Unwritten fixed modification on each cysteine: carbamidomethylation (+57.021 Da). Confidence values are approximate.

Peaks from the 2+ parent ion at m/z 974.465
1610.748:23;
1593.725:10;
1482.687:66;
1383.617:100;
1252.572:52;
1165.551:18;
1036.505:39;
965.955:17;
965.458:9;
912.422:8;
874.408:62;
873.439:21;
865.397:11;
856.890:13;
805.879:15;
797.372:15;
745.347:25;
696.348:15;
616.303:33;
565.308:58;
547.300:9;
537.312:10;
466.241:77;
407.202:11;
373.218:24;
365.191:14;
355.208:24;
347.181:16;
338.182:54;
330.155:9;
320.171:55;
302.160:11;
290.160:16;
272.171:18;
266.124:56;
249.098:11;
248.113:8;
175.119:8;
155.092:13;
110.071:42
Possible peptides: {"SIHQVMSEYKENETPR": 0.99}
Modified residues: none
Protein match: Putative ankyrin repeat domain-containing protein 26-like protein (ANKRD26P1, Q6NSI1)
Location: 215-230
Organism: Homo sapiens
Measured neutral mass: 1946.915 Da
What each peak is: {"110.071": "immonium H", "175.119": "y1", "266.124": "internal-HQ", "272.171": "y2", "320.171": "b3-18", "338.182": "b3", "355.208": "y3-18", "365.191": "internal-HQV", "373.218": "y3", "466.241": "b4", "537.312": "a5", "547.300": "b5-18", "565.308": "b5", "616.303": "y5", "696.348": "b6", "745.347": "y6", "805.879": "y13(2+)", "865.397": "y14-18(2+)", "873.439": "y7", "874.408": "y14(2+)", "912.422": "b8", "965.458": "prec-18(2+)", "965.955": "prec-17(2+)", "1036.505": "y8", "1165.551": "y9", "1252.572": "y10", "1383.617": "y11", "1482.687": "y12", "1593.725": "y13-17", "1610.748": "y13"}

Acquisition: This sample is of Homo sapiens origin. The technique used to fragment the peptides was HCD.